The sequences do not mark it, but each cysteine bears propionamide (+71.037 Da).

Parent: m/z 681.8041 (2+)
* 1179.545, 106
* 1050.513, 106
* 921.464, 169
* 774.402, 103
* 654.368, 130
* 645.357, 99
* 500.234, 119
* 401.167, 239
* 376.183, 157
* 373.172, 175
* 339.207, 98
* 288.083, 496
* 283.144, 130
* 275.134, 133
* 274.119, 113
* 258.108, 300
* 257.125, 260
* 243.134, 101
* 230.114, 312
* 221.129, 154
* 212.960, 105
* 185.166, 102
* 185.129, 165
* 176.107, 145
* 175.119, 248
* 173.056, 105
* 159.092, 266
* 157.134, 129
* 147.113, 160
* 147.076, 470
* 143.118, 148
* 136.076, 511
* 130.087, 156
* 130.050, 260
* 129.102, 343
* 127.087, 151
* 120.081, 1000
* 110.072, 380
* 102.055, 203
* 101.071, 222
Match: DGDLVDWWTQQ
ID confidence: very high
Chemical formula: C61H83N15O21; Monoisotopic mass: 1361.5888 Da; Intensity explained: 37%; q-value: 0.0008; Source protein: Neprilysin (MME, E1BPL8); Position in protein: 600-610; Protein's organism: Bos taurus; Measured neutral mass: 1361.594 Da
Fragment assignments: 288.083 is b3, 147.076 is y1, 258.108 is y2-NH3, 159.092 is immonium W, 130.050 is y1-NH3, 257.125 is y2-H2O, 401.167 is b4, 101.071 is immonium Q, 373.172 is a4, 376.183 is y3, 275.134 is y2, 500.234 is b5, 173.056 is b2

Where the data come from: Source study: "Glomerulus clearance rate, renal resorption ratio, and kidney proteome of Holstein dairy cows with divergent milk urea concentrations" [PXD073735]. Species sampled: Bos taurus. Sample details: strain: German Holstein; material: kidney cortex and medulla; medium: total mixed ration, 15% crude protein. The peptides result from digestion with trypsin. Source instrument: Q Exactive HF.